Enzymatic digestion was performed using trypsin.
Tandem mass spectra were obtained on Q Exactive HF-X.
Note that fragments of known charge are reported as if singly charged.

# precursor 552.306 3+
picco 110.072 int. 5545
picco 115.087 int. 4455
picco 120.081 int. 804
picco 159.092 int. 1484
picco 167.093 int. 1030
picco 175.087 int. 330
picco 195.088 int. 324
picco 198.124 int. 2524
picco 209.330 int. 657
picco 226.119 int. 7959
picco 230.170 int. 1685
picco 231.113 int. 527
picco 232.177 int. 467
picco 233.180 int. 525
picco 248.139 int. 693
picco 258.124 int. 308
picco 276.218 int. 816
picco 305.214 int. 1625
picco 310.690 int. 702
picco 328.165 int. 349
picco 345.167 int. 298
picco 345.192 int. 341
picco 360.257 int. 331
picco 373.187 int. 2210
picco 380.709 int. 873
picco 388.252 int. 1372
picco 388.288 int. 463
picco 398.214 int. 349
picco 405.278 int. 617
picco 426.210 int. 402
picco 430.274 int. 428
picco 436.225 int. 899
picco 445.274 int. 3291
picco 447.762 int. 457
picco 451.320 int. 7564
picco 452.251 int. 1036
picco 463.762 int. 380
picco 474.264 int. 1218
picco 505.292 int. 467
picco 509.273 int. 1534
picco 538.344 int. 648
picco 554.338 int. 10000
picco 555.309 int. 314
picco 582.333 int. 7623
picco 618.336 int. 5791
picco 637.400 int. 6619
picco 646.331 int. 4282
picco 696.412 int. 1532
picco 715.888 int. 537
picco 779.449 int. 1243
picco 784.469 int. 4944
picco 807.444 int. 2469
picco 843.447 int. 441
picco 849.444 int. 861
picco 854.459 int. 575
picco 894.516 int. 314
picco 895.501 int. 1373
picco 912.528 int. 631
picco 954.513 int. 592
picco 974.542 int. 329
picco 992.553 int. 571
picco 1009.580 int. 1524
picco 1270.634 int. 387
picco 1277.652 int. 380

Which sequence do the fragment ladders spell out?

Precursor at m/z 552.306 and 3+, hence neutral mass 1653.896 Da.

y series, reading in from the C-terminus, initial value water plus a proton (19.018):
y1 451.320: +432.302 = K(+304.21)
y2 637.400: +186.080 = W
y3 784.469: +147.069 = F
y4 912.528: +128.059 = Q
y5 1009.580: +97.052 = P
MH+ exceeds the last y ion by 645.32, corresponding to an unresolved gap

b-ion ladder, read starting at the N-terminus, from a single proton (1.007):
b1 452.251: +451.244 = M(+15.99) with the terminal +304.21
b2 509.273: +57.022 = G
b3 646.331: +137.058 = H

The assignment is [TMTpro]-M[Oxidation]GHPQFWK[TMTpro], and calculation gives its mass as 1653.895 Da.

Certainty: 99%
Interpreted peaks:
  110.07 immonium H
  120.08 immonium F
  159.09 immonium W
  167.09 GH-CO internal
  195.09 GH internal
  198.12 PQ-CO internal
  226.12 PQ internal
  305.21 tag ion
  310.69 y2-NH3++
  373.19 PQF internal
  436.23 b5++
  445.27 b2-CH4SO
  451.32 y1
  452.25 b1
  505.29 y5++
  509.27 b2
  582.33 b3-CH4SO
  618.34 a3
  637.40 y2
  646.33 b3
  784.47 y3
  807.44 b5-CH4SO
  894.52 y4-H2O
  895.50 y4-NH3
  912.53 y4
  954.51 b6-CH4SO
  992.55 y5-NH3
  1009.58 y5